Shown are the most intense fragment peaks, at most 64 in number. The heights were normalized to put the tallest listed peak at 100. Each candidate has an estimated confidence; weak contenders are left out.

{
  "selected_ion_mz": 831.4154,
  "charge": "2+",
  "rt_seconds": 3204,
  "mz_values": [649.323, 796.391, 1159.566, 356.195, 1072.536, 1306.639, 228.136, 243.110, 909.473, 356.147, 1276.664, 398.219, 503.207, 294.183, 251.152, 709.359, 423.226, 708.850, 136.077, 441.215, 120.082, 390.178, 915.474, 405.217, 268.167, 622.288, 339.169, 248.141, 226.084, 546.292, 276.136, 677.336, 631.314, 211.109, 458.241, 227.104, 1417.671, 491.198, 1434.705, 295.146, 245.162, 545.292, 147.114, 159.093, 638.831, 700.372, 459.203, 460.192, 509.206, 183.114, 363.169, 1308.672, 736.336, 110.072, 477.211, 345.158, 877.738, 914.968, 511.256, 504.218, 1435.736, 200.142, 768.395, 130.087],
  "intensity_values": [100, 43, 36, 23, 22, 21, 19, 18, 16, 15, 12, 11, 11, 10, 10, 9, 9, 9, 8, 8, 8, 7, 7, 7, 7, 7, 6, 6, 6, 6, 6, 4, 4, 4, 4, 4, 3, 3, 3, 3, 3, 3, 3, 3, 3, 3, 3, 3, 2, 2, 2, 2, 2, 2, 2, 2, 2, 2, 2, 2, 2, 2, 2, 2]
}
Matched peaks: 147.114 (y1 +K), 294.183 (y2 +F), 423.226 (y3 +E), 649.323 (y5 +PE), 796.391 (y6 +F), 909.473 (y7 +L), 1072.536 (y8 +Y), 1159.566 (y9 +S), 1306.639 (y10 +F), 1434.705 (y11 +Q), 228.136 (b2 +IN), 356.195 (b3 +Q), 130.087 (y1-NH3), 405.217 (y3-H2O), 631.314 (y5-H2O), 1417.671 (y11-NH3), 708.850 (y11-H2O 2+), 211.109 (b2-NH3), 339.169 (b3-NH3), 736.336 (b6-NH3), 200.142 (a2), 227.104 (internal-PE), 243.110 (internal-NQ), 248.141 (internal-QF-CO), 276.136 (internal-QF), 345.158 (internal-QFS-H2O), 356.147 (internal-PEE), 363.169 (internal-QFS), 390.178 (internal-NQF), 477.211 (internal-NQFS), 511.256 (internal-FSYL), 120.082 (immonium F), 136.077 (immonium Y)
Likeliest peptide: INQFSYLFPEEFK 99%
Bonds covered: 10 of 12
Protein match: Cathepsin O (CTSO, P43234)
Residues: 69-81

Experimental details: Species sampled: Homo sapiens. Fragmentation method: HCD.